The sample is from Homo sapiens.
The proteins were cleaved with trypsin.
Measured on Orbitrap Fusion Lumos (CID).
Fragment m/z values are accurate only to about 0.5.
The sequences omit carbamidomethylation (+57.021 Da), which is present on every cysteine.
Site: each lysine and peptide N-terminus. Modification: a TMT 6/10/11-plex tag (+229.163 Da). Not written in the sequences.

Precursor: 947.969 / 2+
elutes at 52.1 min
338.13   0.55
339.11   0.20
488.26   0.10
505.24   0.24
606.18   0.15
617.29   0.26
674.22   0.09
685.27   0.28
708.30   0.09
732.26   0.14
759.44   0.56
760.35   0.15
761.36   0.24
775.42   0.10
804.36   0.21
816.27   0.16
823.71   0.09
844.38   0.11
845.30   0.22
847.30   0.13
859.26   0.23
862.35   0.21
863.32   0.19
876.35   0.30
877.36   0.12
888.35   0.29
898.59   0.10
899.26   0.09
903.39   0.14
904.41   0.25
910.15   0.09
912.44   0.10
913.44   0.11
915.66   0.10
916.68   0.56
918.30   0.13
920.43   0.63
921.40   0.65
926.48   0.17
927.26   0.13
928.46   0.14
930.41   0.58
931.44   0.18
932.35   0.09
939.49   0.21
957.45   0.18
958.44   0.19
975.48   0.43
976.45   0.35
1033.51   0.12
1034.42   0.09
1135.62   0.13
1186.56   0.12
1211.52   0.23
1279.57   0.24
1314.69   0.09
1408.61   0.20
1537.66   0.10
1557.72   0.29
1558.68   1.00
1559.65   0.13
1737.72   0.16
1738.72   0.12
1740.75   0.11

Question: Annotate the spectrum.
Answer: 338.13 (y(2) +YR); 920.43 (y(7)); 1033.51 (y(8) +I); 488.26 (b(2) +EE); 617.29 (b(3) +E); 674.22 (b(4) +G); 761.36 (b(5) +S); 862.35 (b(6) +T); 975.48 (b(7) +I); 1557.72 (b(12)); 903.39 (y(7)-NH3); 844.38 (b(6)-H2O); 957.45 (b(7)-H2O); 1034.42 (y(8) isotope)

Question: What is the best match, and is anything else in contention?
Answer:
1) EEEGSTIPIQEDYR (prob. 99%)

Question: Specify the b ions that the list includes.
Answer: b2, b3, b4, b5, b6, b7 and b12.

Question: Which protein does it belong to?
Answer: CD27 antigen (CD27, P26842), residues 239 to 252.

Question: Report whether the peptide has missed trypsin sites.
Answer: No.

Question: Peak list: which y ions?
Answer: y2, y7 and y8.